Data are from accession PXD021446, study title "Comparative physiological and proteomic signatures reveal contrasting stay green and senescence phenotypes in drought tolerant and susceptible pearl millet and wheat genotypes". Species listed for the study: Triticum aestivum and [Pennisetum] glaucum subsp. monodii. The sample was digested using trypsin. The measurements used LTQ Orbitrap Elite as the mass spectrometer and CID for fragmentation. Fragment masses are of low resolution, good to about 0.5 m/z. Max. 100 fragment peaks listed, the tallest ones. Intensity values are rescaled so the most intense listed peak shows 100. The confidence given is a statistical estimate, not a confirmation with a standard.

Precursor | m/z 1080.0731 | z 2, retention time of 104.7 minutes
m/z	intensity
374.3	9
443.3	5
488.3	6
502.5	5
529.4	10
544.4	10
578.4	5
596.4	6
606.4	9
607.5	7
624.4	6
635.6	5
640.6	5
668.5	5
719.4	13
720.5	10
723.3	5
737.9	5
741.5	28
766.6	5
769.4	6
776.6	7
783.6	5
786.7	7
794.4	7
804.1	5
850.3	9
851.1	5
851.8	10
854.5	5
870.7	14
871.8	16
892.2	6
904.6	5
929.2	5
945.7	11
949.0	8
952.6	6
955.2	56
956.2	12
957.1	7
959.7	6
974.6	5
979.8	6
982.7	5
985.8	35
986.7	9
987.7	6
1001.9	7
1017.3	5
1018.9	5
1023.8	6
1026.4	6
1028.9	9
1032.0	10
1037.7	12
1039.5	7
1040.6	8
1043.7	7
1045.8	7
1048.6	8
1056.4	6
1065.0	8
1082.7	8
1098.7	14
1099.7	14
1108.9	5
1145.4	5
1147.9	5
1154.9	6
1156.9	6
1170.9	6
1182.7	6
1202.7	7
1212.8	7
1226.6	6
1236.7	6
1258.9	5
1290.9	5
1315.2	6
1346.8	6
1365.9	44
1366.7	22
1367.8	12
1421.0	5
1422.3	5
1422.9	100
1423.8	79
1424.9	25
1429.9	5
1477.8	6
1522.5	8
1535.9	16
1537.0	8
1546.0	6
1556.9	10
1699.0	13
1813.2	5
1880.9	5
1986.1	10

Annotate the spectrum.
443.3 [b4-H2O], 529.4 [y4], 596.4 [a5], 606.4 [b5-H2O], 624.4 [b5], 719.4 [b6-H2O], 741.5 [y6], 766.6 [a7], 776.6 [b7-H2O], 794.4 [b7], 850.3 [y15 2+], 870.7 [y7], 955.2 [y17 2+], 985.8 [y8], 986.7 [y8 13C], 1043.7 [b10-H2O], 1098.7 [y9], 1365.9 [y12], 1366.7 [y12 13C], 1422.9 [y13], 1423.8 [y13 13C], 1535.9 [y14], 1537.0 [y14 13C], 1699.0 [y15]

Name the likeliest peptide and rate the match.
#1 SYPIYIGPGLLDEPDLLQR	0.99

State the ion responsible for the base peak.
m/z 1422.9 = y13; the last 13 residues (GPGLLDEPDLLQR), charge 1+.

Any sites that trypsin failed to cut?
Zero missed sites.

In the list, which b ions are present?
b5 and b7.

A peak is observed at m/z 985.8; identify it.
The signal at m/z 985.8 corresponds to y8, namely the last 8 residues (DEPDLLQR), charge 1+.